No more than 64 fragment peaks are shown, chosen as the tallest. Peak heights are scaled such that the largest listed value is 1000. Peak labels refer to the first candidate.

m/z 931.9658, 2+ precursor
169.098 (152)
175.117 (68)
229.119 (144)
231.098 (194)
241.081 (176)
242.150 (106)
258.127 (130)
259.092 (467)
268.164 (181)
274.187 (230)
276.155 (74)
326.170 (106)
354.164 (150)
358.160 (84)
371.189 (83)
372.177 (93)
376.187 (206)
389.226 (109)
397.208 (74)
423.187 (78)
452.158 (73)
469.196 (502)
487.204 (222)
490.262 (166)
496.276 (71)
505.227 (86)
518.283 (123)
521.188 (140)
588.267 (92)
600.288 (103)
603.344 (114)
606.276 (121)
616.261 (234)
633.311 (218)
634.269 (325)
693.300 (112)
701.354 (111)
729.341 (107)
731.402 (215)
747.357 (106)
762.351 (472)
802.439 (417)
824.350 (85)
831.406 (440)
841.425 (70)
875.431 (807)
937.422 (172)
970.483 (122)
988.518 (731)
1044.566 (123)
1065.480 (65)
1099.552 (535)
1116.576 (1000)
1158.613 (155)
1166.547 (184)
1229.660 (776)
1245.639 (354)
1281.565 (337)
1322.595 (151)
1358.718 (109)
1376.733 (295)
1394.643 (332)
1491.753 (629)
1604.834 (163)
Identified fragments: {"y9": 1116.576, "y10": 1229.660, "y12": 1491.753, "y9-17": 1099.552, "b4-18": 469.196, "y6": 762.351, "b2": 259.092, "b5": 634.269, "y11": 1376.733, "b5-18": 616.261, "b4": 487.204, "y5": 633.311, "internal IDF": 376.187, "a2": 231.098, "b2-18": 241.081, "y13": 1604.834, "b3-18": 354.164, "internal ID": 229.119, "y4": 518.283, "b8-18": 970.483, "a5": 606.276, "y11-18": 1358.718, "b6-18": 729.341, "internal IQ": 242.150, "b6": 747.357, "b3": 372.177, "internal EIDF": 505.227, "internal EID": 358.160, "y2": 276.155}
Potential peptides:
  EEIDFIQLLEDELEK | 99%
Molecular formula: C83H131N17O31 | Error: -1.4 ppm | Matched intensity: 53% | Cleavages seen: 9 of 14 | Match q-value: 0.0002 | Source protein: SPX1 (AXX17_At5g20110, A0A178UFB1) | Residues: 59-73 | Observed mass: 1861.917 Da

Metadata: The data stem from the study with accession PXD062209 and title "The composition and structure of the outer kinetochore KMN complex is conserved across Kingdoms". Source species: Arabidopsis thaliana. Experimental condition: material: cell suspension culture; extract: GSrhino affinity purification, on-bead digest. Proteins were proteolysed with trypsin. Measured on Q Exactive.